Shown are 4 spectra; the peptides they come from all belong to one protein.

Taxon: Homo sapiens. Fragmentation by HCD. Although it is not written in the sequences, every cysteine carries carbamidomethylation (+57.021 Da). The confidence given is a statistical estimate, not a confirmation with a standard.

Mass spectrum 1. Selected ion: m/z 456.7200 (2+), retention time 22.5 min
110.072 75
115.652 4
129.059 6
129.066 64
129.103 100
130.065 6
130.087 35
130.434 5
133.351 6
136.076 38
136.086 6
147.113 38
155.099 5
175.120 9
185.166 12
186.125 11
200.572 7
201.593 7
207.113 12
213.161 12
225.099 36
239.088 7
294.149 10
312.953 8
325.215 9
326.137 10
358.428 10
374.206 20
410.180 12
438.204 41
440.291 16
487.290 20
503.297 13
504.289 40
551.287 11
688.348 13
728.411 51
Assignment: HSHLGSM(ox)K
Posterior probability: 0.90
Alternatives: nothing close
Peaks accounted for: 147.113 y1, 294.149 y2, 438.204 y4, 551.287 y5, 688.348 y6, 225.099 b2, 129.103 y1-H2O, 130.087 y1-NH3, 374.206 y4-CH4SO, 487.290 y5-CH4SO, 110.072 imm H

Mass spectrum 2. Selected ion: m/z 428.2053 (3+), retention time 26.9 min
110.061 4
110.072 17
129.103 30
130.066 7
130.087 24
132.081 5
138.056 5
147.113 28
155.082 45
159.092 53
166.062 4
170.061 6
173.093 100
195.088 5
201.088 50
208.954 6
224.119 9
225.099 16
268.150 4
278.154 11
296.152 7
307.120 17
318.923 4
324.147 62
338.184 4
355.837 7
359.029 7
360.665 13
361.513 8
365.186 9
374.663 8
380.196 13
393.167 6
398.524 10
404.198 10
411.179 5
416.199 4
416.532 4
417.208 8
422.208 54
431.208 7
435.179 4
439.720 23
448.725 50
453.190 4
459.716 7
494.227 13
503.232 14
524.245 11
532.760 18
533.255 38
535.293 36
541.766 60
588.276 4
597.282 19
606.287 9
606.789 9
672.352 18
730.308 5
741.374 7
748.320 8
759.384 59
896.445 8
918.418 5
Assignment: AEWHSHLGSMK
Posterior probability: 0.99
Alternatives: nothing close
Peaks accounted for: 147.113 y1, 278.154 y2, 365.186 y3, 422.208 y4, 535.293 y5, 268.150 y5(2+), 672.352 y6, 759.384 y7, 380.196 y7(2+), 896.445 y8, 448.725 y8(2+), 541.766 y9(2+), 361.513 y9(3+), 606.287 y10(2+), 201.088 b2, 748.320 b6, 374.663 b6(2+), 431.208 b7(2+), 918.418 b8, 459.716 b8(2+), 503.232 b9(2+), 129.103 y1-H2O, 130.087 y1-NH3, 404.198 y4-H2O, 741.374 y7-H2O, 439.720 y8-H2O(2+), 532.760 y9-H2O(2+), 533.255 y9-NH3(2+), 597.282 y10-H2O(2+), 730.308 b6-H2O, 494.227 b9-H2O(2+), 173.093 a2, 225.099 internal HS, 296.152 internal WH-CO, 324.147 internal WH, 338.184 internal SHL, 393.167 internal WHS-H2O, 411.179 internal WHS, 435.179 internal EWH-H2O, 453.190 internal EWH, 110.072 imm H, 159.092 imm W, 606.789 y10(2+)+i

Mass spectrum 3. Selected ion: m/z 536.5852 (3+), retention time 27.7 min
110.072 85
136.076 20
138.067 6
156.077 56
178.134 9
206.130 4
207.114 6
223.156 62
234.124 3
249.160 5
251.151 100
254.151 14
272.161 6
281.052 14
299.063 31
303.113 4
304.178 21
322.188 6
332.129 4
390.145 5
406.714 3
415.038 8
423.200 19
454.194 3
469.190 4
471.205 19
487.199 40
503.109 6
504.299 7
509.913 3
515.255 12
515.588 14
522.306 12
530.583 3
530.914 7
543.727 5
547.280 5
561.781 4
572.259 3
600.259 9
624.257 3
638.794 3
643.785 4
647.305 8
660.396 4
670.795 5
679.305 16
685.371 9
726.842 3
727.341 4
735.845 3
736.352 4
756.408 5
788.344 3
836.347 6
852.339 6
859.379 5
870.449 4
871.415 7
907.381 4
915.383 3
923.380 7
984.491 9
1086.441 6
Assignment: HLASLYANNHPSM(ox)H
Posterior probability: 0.99
Alternatives: nothing close
Peaks accounted for: 156.077 y1, 303.113 y2, 390.145 y3, 487.199 y4, 624.257 y5, 852.339 y7, 923.380 y8, 1086.441 y9, 543.727 y9(2+), 643.785 y11(2+), 679.305 y12(2+), 735.845 y13(2+), 251.151 b2, 322.188 b3, 522.306 b5, 685.371 b6, 756.408 b7, 870.449 b8, 984.491 b9, 726.842 b13(2+), 138.067 y1-H2O, 423.200 y4-CH4SO, 469.190 y4-H2O, 788.344 y7-CH4SO, 859.379 y8-CH4SO, 647.305 y12-CH4SO(2+), 670.795 y12-NH3(2+), 304.178 b3-H2O, 504.299 b5-H2O, 223.156 a2, 515.255 parent-CH4SO(3+), 530.583 parent-H2O(3+), 530.914 parent-NH3(3+), 254.151 internal LAS-H2O, 272.161 internal LAS, 332.129 internal PSM(ox), 110.072 imm H, 136.076 imm Y, 515.588 parent-CH4SO(3+)+i, 727.341 b13(2+)+i, 736.352 y13(2+)+i

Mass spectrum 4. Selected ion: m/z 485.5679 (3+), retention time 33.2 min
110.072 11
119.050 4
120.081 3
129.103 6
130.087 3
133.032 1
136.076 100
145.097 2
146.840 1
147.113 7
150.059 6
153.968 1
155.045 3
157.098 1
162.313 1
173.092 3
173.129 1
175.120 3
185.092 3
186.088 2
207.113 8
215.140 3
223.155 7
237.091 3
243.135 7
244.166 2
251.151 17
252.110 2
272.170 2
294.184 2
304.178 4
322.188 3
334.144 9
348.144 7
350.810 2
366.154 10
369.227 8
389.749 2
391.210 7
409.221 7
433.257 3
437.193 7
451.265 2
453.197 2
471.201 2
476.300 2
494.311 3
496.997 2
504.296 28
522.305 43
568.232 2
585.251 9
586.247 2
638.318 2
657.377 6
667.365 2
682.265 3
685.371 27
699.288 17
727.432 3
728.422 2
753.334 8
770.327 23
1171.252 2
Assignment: HLASLYANNHPSM
Posterior probability: 0.99
Alternatives: nothing close
Peaks accounted for: 150.059 y1, 237.091 y2, 334.144 y3, 471.201 y4, 585.251 y5, 699.288 y6, 770.327 y7, 251.151 b2, 322.188 b3, 409.221 b4, 522.305 b5, 685.371 b6, 453.197 y4-H2O, 682.265 y6-NH3, 304.178 b3-H2O, 391.210 b4-H2O, 504.296 b5-H2O, 667.365 b6-H2O, 223.155 a2, 494.311 a5, 657.377 a6, 157.098 internal PS-CO, 185.092 internal PS, 186.088 internal AN, 252.110 internal NH, 366.154 internal NNH, 437.193 internal ANNH, 110.072 imm H, 136.076 imm Y

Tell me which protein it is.
Carboxypeptidase D (CPD, O75976).

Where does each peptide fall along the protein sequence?
HLASLYANNHPSM (1121-1133), HLASLYANNHPSMH (1121-1134), AEWHSHLGSMK (1156-1166), HSHLGSMK (1159-1166).

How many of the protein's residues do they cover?
Coverage 2% (25/1380 residues).